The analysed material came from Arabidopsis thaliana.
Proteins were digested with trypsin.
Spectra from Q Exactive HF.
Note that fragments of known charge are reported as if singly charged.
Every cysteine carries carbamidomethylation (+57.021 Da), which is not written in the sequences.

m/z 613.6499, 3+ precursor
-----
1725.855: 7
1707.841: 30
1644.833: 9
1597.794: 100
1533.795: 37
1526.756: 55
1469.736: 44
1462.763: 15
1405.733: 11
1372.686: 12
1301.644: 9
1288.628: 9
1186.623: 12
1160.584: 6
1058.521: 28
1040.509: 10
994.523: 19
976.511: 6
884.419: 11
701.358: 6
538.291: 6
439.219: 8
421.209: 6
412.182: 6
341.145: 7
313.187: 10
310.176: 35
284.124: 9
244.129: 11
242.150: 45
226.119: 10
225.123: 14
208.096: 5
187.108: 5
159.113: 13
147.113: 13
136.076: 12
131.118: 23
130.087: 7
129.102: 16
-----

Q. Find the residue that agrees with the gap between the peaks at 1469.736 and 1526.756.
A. With a residue mass of 57.021, glycine (G) matches the gap of 57.020.

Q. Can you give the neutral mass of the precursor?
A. 1837.928 Da. Working: subtract the proton mass 1.00728 from the m/z, then multiply by 3.

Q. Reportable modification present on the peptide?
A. The answer is yes: oxidation on M10.

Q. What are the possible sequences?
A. IQAGPADKPM(ox)IYVEYK [high]

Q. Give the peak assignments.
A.
129.102	y1-H2O
130.087	y1-NH3
136.076	imm. Y
147.113	y1
225.123	b2-NH3
226.119	internal AGP
242.150	b2
244.129	internal DK
284.124	internal PAD
310.176	y2
313.187	b3
341.145	internal GPAD
421.209	y3-H2O
439.219	y3
701.358	y5
994.523	y8-CH4SO
1040.509	y8-H2O
1058.521	y8
1186.623	y9
1372.686	y11
1405.733	y12-CH4SO
1462.763	y13-CH4SO
1469.736	y12
1526.756	y13
1533.795	y14-CH4SO
1597.794	y14
1707.841	y15-H2O
1725.855	y15

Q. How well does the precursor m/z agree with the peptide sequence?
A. Expected m/z 613.6501; deviation -0.3 ppm.

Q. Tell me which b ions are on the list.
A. b2 and b3.

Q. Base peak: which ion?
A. At m/z 1597.794 the ion is y14, which denotes the last 14 residues (AGPADKPMIYVEYK), charge 1+.